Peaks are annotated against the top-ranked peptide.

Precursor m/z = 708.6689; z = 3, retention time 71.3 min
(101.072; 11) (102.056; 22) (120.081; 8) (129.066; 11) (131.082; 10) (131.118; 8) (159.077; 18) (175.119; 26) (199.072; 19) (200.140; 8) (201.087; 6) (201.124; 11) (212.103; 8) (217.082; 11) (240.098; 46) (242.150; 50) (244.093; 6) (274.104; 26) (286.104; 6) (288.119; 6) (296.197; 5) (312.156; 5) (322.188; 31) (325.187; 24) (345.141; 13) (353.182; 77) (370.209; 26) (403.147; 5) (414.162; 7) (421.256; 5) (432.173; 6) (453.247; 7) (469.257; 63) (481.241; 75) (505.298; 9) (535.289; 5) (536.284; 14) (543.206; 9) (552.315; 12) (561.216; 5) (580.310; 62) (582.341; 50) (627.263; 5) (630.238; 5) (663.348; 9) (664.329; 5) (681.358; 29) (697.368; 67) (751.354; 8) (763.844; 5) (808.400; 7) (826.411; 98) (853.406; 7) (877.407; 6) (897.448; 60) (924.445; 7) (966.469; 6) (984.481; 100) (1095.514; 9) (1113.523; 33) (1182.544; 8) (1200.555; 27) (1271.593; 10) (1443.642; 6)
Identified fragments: 175.119 y1 +R | 322.188 y2 +F | 469.257 y3 +F | 582.341 y4 +I | 697.368 y5 +D | 826.411 y6 +E | 897.448 y7 +A | 984.481 y8 +S | 1113.523 y9 +E | 1200.555 y10 +S | 1271.593 y11 +A | 1443.642 y13 +GD | 240.098 b2 +[-17.0265]-QQ | 353.182 b3 +L | 481.241 b4 +Q | 580.310 b5 +V | 681.358 b6 +T | 853.406 b8 +GD | 924.445 b9 +A | 808.400 y6-H2O | 966.469 y8-H2O | 1095.514 y9-H2O | 1182.544 y10-H2O | 763.844 y14-H2O++ | 877.407 y16-H2O++ | 663.348 b6-H2O | 664.329 b6-NH3 | 212.103 a2 | 325.187 a3 | 453.247 a4 | 552.315 a5 | 131.082 int TG-CO | 159.077 int TG | 199.072 int SE-H2O | 201.087 int AE | 201.124 int VT | 217.082 int SE | 242.150 int QL | 244.093 int GDA | 274.104 int TGD | 288.119 int ASE | 345.141 int TGDA | 370.209 int QLQ | 403.147 int DASE | 101.072 Imm-Q | 102.056 Imm-E | 120.081 Imm-F
Potential peptides: {"[-17.0265]-QQLQVTGDASESAEDIFFR": "99%"}
Formula: C92H138N24O34
Calculated monoisotopic mass: 2122.9807 Da
Precursor error: +1.9 ppm
Matched intensity: 91%
Measured neutral mass: 2122.985 Da
Order not shown by the fragments: Q1-Q2, G7-D8

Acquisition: The sample analysed here came from Homo sapiens. Conditions of this sample: strain: U2OS; material: cells; method: Q Exactive HF; fraction: F1. For digestion, trypsin was used. Fragmentation used: HCD.